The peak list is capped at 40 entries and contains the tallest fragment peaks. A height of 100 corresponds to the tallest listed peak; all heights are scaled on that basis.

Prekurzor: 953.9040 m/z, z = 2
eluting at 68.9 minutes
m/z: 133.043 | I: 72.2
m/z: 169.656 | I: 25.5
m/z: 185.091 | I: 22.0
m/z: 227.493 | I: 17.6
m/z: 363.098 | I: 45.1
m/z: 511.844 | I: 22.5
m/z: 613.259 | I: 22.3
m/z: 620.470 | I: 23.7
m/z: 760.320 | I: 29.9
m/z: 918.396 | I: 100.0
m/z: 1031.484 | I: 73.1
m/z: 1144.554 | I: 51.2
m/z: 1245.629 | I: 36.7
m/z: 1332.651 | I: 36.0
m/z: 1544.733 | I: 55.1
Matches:
  SDC(cam)PDSTLLGTFVENHD (0.99)
Elemental formula: C79H119N21O32S; Precursor error: -6.1 ppm; Matched intensity: 82%; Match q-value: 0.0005; Specificity: one end was not made by the enzyme; Residues the ladder does not order: S1-C3, P4-D5, G10-T11, V13-D17
Matched peaks: 133.04 (C(cam) immonium); 363.10 (b3+); 613.26 (y5+); 760.32 (y6+); 918.40 (y8+); 1031.48 (y9+); 1144.55 (y10+); 1245.63 (y11+); 1332.65 (y12+); 1544.73 (y14+)

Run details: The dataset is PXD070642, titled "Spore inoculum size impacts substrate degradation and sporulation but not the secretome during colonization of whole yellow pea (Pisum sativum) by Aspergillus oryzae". Species in the dataset: Lathyrus oleraceus and Aspergillus oryzae RIB40. Sample details: material: aqueous extract of colonized pea; time: 7 days; medium: whole yellow pea (solid-state fermentation). Enzyme used for proteolysis: trypsin. Instrument for these spectra: Orbitrap Exploris 480.